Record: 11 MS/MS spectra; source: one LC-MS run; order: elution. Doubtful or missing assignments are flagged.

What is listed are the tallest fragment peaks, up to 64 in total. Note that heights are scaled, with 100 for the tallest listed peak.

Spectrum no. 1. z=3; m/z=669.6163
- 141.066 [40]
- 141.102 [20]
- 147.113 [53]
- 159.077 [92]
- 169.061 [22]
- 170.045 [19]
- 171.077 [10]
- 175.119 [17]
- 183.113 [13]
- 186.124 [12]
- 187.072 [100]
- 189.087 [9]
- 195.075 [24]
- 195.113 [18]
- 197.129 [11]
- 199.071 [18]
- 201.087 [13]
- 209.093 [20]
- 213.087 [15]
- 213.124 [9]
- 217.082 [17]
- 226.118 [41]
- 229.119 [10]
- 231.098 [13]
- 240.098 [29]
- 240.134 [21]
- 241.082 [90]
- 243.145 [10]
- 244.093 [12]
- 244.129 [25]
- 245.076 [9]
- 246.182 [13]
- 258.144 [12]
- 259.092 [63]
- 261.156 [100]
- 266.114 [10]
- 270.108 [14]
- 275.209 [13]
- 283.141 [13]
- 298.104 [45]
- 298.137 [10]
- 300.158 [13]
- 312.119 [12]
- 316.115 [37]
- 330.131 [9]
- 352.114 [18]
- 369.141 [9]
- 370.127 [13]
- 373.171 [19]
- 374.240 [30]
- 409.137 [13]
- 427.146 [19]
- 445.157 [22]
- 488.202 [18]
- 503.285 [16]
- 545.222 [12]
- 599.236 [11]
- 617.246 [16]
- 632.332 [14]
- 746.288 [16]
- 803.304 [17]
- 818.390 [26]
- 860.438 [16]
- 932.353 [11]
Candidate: unknown

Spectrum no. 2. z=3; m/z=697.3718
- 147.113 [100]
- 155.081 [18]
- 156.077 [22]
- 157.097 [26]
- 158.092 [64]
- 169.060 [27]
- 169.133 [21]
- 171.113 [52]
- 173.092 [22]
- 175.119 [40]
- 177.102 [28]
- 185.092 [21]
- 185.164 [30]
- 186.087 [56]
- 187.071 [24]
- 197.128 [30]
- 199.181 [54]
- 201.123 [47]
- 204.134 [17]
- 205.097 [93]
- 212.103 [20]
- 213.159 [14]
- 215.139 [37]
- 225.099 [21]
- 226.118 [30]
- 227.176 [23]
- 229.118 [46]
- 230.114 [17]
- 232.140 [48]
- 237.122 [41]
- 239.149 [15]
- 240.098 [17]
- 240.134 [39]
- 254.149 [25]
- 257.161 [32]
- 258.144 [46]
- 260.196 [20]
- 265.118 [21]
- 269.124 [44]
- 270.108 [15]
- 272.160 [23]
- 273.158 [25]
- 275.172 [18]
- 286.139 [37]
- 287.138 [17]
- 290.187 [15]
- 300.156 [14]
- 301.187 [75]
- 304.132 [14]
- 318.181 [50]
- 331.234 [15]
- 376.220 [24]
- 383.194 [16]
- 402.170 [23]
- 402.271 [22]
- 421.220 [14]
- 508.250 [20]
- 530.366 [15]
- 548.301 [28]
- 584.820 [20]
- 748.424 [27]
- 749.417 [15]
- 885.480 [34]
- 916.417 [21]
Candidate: FGIVEGLM(cam)TTVHSITATQK
Chance of being right: 20%
Not ruled out: FGIVE(cam)GLMTTVHSITATQK 10%
The site of the modification is ambiguous.
Ion assignments (best match): 147.113: y1+; 205.097: b2+; 318.181: b3+; 258.144: y2-NH3+; 286.139: VEG internal; 885.480: y8+; 257.161: y2-H2O+; 177.102: a2+; 548.301: y5+; 748.424: y7+; 376.220: y3+; 584.820: y11-H2O++; 275.172: y2+; 290.187: a3+; 300.156: EGL internal

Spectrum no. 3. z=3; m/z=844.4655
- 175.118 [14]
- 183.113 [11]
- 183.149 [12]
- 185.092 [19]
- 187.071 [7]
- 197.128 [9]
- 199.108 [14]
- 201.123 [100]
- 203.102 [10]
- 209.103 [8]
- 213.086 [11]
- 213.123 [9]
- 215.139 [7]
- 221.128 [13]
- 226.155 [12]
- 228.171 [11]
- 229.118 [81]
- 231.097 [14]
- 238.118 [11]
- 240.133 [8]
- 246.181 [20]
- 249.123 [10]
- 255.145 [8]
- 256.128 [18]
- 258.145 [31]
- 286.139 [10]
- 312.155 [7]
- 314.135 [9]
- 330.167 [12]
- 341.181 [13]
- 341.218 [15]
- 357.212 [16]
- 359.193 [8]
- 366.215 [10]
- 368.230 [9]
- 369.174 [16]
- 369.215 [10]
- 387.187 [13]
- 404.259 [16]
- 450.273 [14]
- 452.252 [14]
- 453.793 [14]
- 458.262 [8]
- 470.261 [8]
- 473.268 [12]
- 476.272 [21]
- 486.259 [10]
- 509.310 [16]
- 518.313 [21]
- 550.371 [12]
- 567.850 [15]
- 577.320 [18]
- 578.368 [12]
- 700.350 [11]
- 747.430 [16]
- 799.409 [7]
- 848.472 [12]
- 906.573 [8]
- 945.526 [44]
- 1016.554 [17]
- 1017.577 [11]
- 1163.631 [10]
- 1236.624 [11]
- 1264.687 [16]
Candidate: no confident match

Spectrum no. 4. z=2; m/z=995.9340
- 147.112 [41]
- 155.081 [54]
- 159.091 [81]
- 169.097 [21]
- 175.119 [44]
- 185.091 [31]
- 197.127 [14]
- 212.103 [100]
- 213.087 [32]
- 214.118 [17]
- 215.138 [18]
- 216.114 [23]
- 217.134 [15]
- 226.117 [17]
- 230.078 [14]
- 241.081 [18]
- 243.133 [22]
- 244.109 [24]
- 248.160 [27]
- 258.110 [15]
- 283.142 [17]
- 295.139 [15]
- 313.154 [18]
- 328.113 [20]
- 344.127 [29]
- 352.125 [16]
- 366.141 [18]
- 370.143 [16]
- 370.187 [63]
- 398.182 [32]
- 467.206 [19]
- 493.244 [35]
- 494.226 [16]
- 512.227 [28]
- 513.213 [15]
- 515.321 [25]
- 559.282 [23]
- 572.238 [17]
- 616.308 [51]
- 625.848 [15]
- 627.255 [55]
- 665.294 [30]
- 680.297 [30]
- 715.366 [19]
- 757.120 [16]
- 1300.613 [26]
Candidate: PGGWNDPDM(ox)LEVGNGGMTK
Chance of being right: 75%
Not ruled out: PGGWNDPDMLEVGNGGM(ox)TK 10%
The site of the modification is ambiguous.
Ion assignments (best match): 212.103: b3+; 159.091: Imm-W; 370.187: a4+; 627.255: b6+; 155.081: b2+; 147.112: y1+; 493.244: y5+; 398.182: b4+; 512.227: b5+; 248.160: y2+; 1300.613: y13-CH4SO+; 328.113: DPD internal

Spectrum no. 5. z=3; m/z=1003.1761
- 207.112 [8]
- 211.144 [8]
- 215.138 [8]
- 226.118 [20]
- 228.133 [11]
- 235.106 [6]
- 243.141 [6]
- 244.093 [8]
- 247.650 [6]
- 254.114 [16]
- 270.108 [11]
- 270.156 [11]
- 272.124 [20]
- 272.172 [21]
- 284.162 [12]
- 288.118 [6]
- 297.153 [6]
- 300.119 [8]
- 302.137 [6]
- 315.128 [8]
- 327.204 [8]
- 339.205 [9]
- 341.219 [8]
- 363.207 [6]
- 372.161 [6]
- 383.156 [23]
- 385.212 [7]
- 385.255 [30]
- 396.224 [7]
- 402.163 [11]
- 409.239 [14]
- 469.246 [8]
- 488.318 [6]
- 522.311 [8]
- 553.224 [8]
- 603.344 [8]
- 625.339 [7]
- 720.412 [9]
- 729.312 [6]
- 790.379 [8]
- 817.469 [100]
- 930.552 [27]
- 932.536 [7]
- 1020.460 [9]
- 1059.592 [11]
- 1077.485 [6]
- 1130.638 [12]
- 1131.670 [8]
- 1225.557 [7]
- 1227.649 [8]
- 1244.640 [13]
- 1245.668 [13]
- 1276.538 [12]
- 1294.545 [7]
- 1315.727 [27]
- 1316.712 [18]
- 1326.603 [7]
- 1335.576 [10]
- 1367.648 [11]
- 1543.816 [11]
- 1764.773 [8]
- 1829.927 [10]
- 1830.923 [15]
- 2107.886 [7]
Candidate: EAAESTLAAYK(carb)SAQDIANAELPPTHPIR
Chance of being right: 35%
Ion assignments: 817.469: y7+; 385.255: y3+; 930.552: y8+; 1315.727: y12+; 383.156: b4-H2O+; 272.124: b3+; 254.114: b3-H2O+; 1830.923: y17+ isotope; 409.239: y7++; 1130.638: y10+; 1543.816: y14+; 270.108: AES-H2O internal; 1059.592: y9+; 402.163: SAQD internal; 1829.927: y17+; 720.412: y6+; 244.093: QD internal; 522.311: y4+; 211.144: LP internal; 207.112: AY-CO internal; 1227.649: y11-NH3+; 315.128: AQD internal; 215.138: TL internal; 790.379: b15++; 288.118: AES internal; 235.106: AY internal

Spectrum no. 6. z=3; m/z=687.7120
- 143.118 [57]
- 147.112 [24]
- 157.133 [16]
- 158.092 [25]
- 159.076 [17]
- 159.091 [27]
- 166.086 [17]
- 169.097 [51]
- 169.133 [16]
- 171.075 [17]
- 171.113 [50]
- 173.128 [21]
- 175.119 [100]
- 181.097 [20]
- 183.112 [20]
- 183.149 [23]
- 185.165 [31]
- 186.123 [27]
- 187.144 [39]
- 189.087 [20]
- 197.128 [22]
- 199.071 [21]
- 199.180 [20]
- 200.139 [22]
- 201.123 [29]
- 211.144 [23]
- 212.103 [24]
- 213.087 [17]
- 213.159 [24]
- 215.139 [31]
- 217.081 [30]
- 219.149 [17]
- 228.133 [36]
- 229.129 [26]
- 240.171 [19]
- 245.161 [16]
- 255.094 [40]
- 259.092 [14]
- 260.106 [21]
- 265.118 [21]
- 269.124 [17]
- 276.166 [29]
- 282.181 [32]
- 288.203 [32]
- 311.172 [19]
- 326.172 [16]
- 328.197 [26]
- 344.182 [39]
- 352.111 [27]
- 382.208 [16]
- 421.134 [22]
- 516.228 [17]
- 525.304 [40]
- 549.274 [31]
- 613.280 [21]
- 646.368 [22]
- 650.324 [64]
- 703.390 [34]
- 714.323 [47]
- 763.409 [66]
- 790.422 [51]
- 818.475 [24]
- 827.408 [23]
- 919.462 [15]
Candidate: not identified

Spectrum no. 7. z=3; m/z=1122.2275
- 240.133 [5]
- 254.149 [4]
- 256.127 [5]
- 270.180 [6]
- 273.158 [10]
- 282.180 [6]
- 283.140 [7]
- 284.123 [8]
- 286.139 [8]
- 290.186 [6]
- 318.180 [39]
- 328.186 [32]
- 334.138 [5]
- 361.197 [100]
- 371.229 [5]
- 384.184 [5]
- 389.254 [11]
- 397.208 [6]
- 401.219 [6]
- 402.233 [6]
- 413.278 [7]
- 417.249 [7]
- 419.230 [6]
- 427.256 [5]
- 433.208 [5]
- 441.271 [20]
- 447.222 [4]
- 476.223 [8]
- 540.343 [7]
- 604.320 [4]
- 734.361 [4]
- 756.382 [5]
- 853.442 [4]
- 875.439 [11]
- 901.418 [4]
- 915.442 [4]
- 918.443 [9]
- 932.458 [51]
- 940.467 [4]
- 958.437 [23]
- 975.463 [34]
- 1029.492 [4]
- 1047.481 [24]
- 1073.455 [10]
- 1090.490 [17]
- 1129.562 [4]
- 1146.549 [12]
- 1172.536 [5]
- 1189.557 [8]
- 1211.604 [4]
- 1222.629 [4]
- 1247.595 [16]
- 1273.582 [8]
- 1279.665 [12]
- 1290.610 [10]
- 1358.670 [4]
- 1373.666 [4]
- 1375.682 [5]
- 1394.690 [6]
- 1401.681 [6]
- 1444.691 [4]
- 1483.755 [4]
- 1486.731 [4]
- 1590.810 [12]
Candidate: FGIVEGLM(ox)TTVHSITATQK(carb)TVDGPSMKDWR
Chance of being right: 30%
Ion assignments: 361.197: y2+; 932.458: y16++; 318.180: b3+; 389.254: a4+; 476.223: y3+; 286.139: VEG internal; 417.249: b4+; 270.180: GIV internal; 1401.681: y25-NH3++; 290.186: a3+; 1444.691: y12-H2O+; 604.320: y4+; 1483.755: b14-H2O+

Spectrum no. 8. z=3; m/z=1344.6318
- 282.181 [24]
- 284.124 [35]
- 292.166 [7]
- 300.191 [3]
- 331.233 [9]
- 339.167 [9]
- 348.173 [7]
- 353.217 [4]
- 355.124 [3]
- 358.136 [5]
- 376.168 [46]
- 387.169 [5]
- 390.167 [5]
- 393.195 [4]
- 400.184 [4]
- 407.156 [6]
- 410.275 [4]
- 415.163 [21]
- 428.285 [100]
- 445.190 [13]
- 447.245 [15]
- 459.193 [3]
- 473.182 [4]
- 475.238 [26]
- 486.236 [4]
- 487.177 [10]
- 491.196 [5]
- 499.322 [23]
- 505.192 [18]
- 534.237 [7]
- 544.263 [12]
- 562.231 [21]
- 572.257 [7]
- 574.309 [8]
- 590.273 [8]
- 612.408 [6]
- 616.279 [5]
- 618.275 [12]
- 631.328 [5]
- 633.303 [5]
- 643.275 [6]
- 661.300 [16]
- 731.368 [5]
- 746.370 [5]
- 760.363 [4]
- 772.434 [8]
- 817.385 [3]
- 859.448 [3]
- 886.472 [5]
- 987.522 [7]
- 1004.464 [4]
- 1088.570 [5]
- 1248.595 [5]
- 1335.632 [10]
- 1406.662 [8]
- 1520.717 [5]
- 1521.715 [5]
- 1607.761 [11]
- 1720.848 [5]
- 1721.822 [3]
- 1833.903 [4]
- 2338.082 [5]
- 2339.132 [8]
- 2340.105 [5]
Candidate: DAPMFVVGVNENEYKPEYDIISNASC(cam)TTNC(cam)LAPLAK selected as M+1
Chance of being right: 50%
Not ruled out: DAPMFVVGVN(deam)ENEYKPEYDIISNASC(cam)TTNC(cam)LAPLAK 25%; DAPMFVVGVNEN(deam)EYKPEYDIISNASC(cam)TTNC(cam)LAPLAK 25%
Either deamidation, or the instrument picked a heavier isotope.
Ion assignments (best match): 428.285: y4+; 376.168: PMF internal; 284.124: b3+; 475.238: PMFV internal; 282.181: LAP internal; 499.322: y5+; 415.163: b4+; 562.231: b5+; 505.192: PEYD internal; 661.300: b6+; 618.275: PEYDI internal; 1607.761: y15+; 1335.632: y12+; 487.177: NENE internal; 331.233: y3+; 1406.662: y13+; 772.434: y7+; 987.522: y9+; 292.166: YK internal; 534.237: a5+; 407.156: NEY internal; 643.275: b6-H2O+; 612.408: y6+; 886.472: y8+; 2338.082: y21+; 631.328: PMFVVG internal; 633.303: a6+; 387.169: a4+; 1521.715: y14+ isotope; 616.279: y11-NH3++; 358.136: NEN internal; 1720.848: y16+; 1088.570: y10+; 390.167: PEY internal; 1520.717: y14+; 1248.595: y11+; 410.275: y4-H2O+; 760.363: b7+; 1833.903: y17+; 353.217: APLA internal; 817.385: b8+

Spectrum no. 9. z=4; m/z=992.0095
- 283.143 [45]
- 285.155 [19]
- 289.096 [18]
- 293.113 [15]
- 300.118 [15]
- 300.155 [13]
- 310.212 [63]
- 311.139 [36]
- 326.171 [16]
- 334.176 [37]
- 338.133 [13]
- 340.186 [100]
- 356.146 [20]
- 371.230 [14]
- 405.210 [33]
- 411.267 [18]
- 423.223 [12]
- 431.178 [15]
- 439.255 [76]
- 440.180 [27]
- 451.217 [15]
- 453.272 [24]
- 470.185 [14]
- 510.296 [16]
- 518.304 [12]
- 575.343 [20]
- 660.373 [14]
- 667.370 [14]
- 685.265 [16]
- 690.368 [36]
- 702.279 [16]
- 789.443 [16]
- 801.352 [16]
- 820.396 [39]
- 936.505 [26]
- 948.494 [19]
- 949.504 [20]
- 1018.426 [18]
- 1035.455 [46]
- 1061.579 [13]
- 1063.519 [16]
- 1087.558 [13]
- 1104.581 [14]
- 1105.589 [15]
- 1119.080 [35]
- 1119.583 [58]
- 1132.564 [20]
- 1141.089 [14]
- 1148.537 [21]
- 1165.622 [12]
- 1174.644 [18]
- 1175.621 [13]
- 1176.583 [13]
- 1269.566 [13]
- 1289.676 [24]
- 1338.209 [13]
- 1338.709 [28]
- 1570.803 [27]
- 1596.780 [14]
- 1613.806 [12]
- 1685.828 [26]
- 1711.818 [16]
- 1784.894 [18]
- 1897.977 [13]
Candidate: not identified

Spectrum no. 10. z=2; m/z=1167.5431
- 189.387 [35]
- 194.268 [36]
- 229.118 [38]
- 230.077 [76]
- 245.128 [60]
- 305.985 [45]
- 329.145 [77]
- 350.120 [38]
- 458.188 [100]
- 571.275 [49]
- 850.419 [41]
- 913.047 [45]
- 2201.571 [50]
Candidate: NDVELVAINDPFITTDYMTY
Chance of being right: 60%
Ion assignments: 458.188: b4+; 329.145: b3+; 230.077: b2+; 245.128: PF internal; 571.275: b5+; 229.118: VE internal

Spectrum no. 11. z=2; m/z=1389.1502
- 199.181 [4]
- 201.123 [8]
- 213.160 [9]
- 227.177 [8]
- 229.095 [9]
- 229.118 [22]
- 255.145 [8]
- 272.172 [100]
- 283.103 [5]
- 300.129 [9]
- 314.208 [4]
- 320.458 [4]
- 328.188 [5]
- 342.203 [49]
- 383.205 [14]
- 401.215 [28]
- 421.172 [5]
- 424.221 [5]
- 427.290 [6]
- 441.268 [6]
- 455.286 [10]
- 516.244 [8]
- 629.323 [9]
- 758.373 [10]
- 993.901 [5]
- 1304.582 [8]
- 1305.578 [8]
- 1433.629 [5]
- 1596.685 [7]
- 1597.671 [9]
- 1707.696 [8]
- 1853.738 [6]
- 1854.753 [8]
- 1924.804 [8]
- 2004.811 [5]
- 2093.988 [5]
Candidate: IDILVNNAAEQYEC(cam)GSVE(me)EIDEPR
Chance of being right: 75%
Not ruled out: IDILVNNAAEQYEC(cam)GSVEE(me)IDEPR 5%
The site of the modification is ambiguous.
Ion assignments (best match): 272.172: y2+; 342.203: b3+; 401.215: y3+; 229.118: b2+; 383.205: y3-H2O+; 455.286: b4+; 758.373: y6+; 300.129: NNA internal; 629.323: y5+; 213.160: LV internal; 229.095: NN internal; 1305.578: y11+ isotope; 516.244: y4+; 1924.804: y16+; 1304.582: y11+; 255.145: y2-NH3+; 201.123: a2+; 227.177: IL internal; 1596.685: y13+; 427.290: a4+; 441.268: DILV internal; 1433.629: y12+; 421.172: EQY internal; 199.181: IL-CO internal; 314.208: a3+

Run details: Protein cleavage by trypsin. These are HCD spectra.